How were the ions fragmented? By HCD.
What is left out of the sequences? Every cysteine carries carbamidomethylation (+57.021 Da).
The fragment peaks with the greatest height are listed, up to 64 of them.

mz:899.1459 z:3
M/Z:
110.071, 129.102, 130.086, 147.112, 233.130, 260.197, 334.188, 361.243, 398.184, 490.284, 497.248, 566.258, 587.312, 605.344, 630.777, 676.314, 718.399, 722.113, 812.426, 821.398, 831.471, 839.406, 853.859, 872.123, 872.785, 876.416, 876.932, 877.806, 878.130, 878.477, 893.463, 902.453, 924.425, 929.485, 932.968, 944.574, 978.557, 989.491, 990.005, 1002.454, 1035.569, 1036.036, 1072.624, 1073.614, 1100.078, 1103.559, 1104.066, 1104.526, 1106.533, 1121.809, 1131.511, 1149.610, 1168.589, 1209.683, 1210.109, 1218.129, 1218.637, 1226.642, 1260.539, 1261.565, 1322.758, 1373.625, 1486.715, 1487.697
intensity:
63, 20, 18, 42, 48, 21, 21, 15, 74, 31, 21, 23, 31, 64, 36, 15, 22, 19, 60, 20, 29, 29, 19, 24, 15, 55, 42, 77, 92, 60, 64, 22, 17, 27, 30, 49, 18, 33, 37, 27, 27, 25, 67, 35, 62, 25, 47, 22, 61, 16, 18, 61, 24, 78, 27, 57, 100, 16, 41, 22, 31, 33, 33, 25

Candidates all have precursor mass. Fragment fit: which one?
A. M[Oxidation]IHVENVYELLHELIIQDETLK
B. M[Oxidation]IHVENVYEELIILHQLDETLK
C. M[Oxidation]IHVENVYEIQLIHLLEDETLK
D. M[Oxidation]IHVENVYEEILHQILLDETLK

D, namely M[Oxidation]IHVENVYEEILHQILLDETLK. Series b and y, matched ions: 17 for A, 25 for B, 16 for C and 30 for D.

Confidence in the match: highly likely
Fragment matches: 110.071 (H immonium); 129.102 (y1-18); 130.086 (y1-17); 147.112 (y1); 233.130 (a2); 260.197 (y2); 334.188 (b3-64); 361.243 (y3); 398.184 (b3); 490.284 (y4); 497.248 (b4); 566.258 (b9(2+)); 587.312 (y5-18); 605.344 (y10(2+)); 630.777 (b10(2+)); 718.399 (y6); 812.426 (y20(3+)); 821.398 (b7-18); 831.471 (y7); 839.406 (b7); 876.416 (b14(2+)); 877.806 (precursor-64(3+)); 893.463 (precursor-17(3+)); 932.968 (b15(2+)); 944.574 (y8); 978.557 (y16(2+)); 989.491 (b16(2+)); 1002.454 (b8); 1035.569 (y17(2+)); 1072.624 (y9); 1100.078 (y18(2+)); 1103.559 (b18(2+)); 1104.066 (b18(2+) 13C); 1131.511 (b9); 1149.610 (y19(2+)); 1209.683 (y10); 1210.109 (b20-17(2+)); 1218.129 (y20(2+)); 1218.637 (y20(2+) 13C); 1260.539 (b10); 1322.758 (y11); 1373.625 (b11); 1486.715 (b12)